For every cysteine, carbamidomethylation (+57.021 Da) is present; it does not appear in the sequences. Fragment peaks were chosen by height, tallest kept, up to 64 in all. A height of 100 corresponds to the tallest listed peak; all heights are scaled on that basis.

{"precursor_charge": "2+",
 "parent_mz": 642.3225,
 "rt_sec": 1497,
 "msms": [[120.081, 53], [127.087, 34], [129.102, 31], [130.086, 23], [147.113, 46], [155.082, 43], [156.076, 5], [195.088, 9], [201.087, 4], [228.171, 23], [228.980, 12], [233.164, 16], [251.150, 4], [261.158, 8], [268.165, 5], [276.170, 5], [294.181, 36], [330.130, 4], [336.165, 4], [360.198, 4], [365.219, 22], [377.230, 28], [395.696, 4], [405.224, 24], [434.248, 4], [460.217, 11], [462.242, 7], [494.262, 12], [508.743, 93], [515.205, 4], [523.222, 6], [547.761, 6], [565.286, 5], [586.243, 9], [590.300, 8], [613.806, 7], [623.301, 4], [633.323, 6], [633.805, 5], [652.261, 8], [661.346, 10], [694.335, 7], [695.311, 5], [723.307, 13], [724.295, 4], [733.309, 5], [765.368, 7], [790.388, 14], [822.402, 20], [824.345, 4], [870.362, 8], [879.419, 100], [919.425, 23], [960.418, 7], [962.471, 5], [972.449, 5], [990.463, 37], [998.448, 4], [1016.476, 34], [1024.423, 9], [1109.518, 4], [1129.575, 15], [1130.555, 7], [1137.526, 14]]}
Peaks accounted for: 120.081 (immonium F), 127.087 (a2), 129.102 (y1-H2O), 130.086 (y1-NH3), 147.113 (y1), 155.082 (b2), 195.088 (HG internal), 201.087 (AE internal), 251.150 (LH internal), 268.165 (b3), 276.170 (y2-H2O), 294.181 (y2), 330.130 (AEE internal), 365.219 (y3), 377.230 (a4), 395.696 (b9²⁺), 405.224 (b4), 434.248 (a5), 460.217 (b10²⁺), 462.242 (b5), 494.262 (y4), 508.743 (y10²⁺), 565.286 (y11²⁺), 590.300 (b7), 613.806 (y12²⁺), 623.301 (y5), 633.323 (precursor-H2O²⁺), 633.805 (precursor-NH3²⁺), 661.346 (b8), 694.335 (y6), 765.368 (y7), 790.388 (b9), 822.402 (y8), 879.419 (y9), 919.425 (b10), 962.471 (a11), 972.449 (b11-H2O), 990.463 (b11), 1016.476 (y10), 1129.575 (y11), 1137.526 (b12)
Call: GPLHGGAAEEAFK (0.99)
Error: -0.1 ppm; Intensity explained: 83%; Residues whose order the peaks leave open: none

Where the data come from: Sample details: organism: Metallosphaera javensis; material: whole cells; treatment: none (host monoculture). Proteolysis was carried out with trypsin. Fragment spectra were generated by HCD and measured on Orbitrap Exploris 480.